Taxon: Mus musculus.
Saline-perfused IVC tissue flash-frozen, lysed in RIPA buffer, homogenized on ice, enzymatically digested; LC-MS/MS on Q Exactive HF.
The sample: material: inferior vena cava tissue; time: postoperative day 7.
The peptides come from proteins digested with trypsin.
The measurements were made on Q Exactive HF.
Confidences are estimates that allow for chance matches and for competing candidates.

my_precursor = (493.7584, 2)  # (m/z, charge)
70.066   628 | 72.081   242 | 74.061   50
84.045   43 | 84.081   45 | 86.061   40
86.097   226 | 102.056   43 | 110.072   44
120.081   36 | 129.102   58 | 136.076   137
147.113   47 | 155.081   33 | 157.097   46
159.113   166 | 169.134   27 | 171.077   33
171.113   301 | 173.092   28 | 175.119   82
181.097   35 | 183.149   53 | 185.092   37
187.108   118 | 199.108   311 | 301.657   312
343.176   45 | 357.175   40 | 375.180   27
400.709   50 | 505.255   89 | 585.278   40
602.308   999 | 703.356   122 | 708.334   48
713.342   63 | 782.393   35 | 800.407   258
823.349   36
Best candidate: VSPTPGC[+57.0215]IR
Assignment confidence: firm
PTMs: carbamidomethylation on C7; Elemental formula: C41H71N13O13S; Calculated monoisotopic mass: 985.5015 Da; Explained intensity: 83%; Backbone bonds with an ion: 5 of 8; Protein: Glypican-6 (Gpc6, Q9R087); Location: 238-246; Residues the ladder does not order: V1-S2, G6-I8
Peak identities:
70.066 → P immonium
72.081 → V immonium
74.061 → T immonium
86.097 → L/I immonium
155.081 → int PG
157.097 → int SP-CO
159.113 → a2
171.113 → int PT-CO
175.119 → y1
181.097 → int PT-H2O
185.092 → int SP
187.108 → b2
199.108 → int PT
301.657 → y5^2
343.176 → y6-H2O^2
400.709 → y7^2
505.255 → y4
585.278 → y5-NH3
602.308 → y5
703.356 → y6
782.393 → y7-H2O
800.407 → y7